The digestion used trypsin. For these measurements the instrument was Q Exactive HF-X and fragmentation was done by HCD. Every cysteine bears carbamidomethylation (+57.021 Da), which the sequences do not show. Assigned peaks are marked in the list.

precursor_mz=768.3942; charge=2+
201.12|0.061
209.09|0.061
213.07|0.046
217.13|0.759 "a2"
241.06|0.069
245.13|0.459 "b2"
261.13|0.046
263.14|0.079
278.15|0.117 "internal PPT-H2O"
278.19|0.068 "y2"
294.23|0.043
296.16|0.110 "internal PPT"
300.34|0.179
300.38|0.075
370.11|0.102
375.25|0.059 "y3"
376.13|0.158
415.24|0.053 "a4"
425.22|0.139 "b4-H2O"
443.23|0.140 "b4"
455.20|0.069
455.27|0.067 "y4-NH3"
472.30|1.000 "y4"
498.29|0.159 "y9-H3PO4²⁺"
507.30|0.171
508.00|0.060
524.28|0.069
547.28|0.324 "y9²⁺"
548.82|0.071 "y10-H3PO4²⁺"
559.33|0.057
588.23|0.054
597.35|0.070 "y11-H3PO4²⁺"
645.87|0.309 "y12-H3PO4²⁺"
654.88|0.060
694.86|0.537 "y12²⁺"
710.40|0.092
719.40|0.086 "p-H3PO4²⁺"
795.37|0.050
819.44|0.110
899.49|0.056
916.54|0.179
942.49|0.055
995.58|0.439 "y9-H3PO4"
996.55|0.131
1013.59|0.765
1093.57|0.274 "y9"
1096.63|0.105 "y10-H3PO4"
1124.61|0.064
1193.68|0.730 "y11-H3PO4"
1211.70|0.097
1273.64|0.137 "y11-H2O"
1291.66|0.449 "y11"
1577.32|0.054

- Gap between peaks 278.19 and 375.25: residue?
  Observed 97.06, residue mass 97.05, matched to proline (P).

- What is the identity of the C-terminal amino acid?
  That is arginine (R).

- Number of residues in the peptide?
  Residues: 13.

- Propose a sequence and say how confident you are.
  FPPTPPLFS[Phospho]PPPR[Label:13C(6)] (strong); alternatively FPPT[Phospho]PPLFSPPPR[Label:13C(6)] (very weak)

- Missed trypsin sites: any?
  No.

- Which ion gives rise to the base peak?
  The signal at m/z 472.30 corresponds to y4, namely the last 4 residues (PPPR), charge 1+.

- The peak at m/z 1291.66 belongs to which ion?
  The ion at m/z 1291.66 is y11, corresponding to the last 11 residues (PTPPLFSPPPR), charge 1+.

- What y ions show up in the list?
  y2, y3, y4, y9, y11 and y12.